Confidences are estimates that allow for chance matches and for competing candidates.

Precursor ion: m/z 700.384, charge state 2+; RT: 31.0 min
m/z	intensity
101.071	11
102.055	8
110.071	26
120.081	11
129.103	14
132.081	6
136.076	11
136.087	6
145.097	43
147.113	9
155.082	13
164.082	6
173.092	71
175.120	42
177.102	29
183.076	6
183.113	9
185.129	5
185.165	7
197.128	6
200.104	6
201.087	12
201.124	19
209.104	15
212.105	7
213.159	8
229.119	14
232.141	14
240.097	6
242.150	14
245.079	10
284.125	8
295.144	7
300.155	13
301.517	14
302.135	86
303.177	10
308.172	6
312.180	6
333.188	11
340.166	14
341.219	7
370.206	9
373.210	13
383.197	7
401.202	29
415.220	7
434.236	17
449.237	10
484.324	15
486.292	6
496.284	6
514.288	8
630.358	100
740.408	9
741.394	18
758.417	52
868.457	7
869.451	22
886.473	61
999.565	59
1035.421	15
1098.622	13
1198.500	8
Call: TAEVLQQPVTTGR
Confidence in the match: confident, 99%
Modifications: none | Monoisotopic mass: 1398.7467 Da | Backbone bonds with an ion: 10 of 12 | Neutral mass: 1398.753 Da | Order not shown by the fragments: T1-A2, P8-V9
Assignments:
175.12: y1 +R
232.14: y2 +G
333.19: y3 +T
434.24: y4 +T
630.36: y6 +PV
758.42: y7 +Q
886.47: y8 +Q
999.57: y9 +L
1098.62: y10 +V
173.09: b2 +TA
302.14: b3 +E
401.20: b4 +V
514.29: b5 +L
740.41: y7-H2O
741.39: y7-NH3
868.46: y8-H2O
869.45: y8-NH3
155.08: b2-H2O
284.13: b3-H2O
383.20: b4-H2O
145.10: a2
373.21: a4
486.29: a5
183.08: AE-H2O internal
183.11: VT-H2O internal
185.17: VL-CO internal
197.13: PV internal
201.09: AE internal
201.12: VT internal
213.16: VL internal
229.12: EV internal
242.15: LQ internal
300.16: AEV internal
341.22: VLQ internal
101.07: imm(Q)
102.06: imm(E)

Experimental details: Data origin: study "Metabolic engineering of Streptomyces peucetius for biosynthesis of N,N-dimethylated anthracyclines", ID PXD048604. Source organism: Streptomyces peucetius subsp. caesius. The proteins underwent trypsin digestion. Instrument: Q Exactive HF; fragmentation: HCD.